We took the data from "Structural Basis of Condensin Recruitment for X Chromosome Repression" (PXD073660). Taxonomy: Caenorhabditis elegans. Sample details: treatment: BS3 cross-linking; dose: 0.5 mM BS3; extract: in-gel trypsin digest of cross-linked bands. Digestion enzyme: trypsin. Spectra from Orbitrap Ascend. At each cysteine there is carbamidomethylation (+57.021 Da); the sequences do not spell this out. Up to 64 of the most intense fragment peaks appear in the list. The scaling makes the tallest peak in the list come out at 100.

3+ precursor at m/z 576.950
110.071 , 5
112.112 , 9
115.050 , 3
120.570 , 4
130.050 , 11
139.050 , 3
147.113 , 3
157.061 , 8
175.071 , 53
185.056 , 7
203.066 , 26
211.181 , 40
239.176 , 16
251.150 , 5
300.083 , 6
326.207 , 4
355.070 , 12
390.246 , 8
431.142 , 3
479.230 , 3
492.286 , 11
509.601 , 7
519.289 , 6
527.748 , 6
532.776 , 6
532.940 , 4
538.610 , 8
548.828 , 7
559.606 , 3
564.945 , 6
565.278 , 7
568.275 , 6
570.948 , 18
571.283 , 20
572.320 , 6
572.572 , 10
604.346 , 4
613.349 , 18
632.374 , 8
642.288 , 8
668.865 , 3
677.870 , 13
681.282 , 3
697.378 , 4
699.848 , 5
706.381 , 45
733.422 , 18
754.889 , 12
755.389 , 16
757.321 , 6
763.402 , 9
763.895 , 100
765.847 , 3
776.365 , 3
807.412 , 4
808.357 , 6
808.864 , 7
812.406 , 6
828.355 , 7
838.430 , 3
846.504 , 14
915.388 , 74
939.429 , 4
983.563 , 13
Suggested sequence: DSN[+0.9840]GEEIHLTLESRK 99%
Formula: C71H117N21O29 | Matched intensity: 60% | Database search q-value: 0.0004 | Protein: Condensin complex subunit dpy-26 (dpy-26, G5EGE9) | Residues: 134-148 | Organism: Caenorhabditis elegans | Neutral mass: 1727.828 Da
Marked peaks: {"y1": 147.113, "y3": 390.246, "y4": 519.289, "y5": 632.374, "y6": 733.422, "y7": 846.504, "y8": 983.563, "y8^2+": 492.286, "y9^2+": 548.828, "y10^2+": 613.349, "y11^2+": 677.870, "y12^2+": 706.381, "y13^2+": 763.895, "y13^3+": 509.601, "y14^2+": 807.412, "y14^3+": 538.610, "b2": 203.066, "y10-H2O^2+": 604.346, "y11-H2O^2+": 668.865, "y12-H2O^2+": 697.378, "y13-H2O^2+": 754.889, "y13-NH3^2+": 755.389, "b2-H2O": 185.056, "b3-H2O": 300.083, "a2": 175.071, "prec-H2O^3+": 570.948, "int. IH": 251.150, "int. N[+0.9840]GEE": 431.142, "imm(H)": 110.071, "prec-H2O^3+ iso1": 571.283}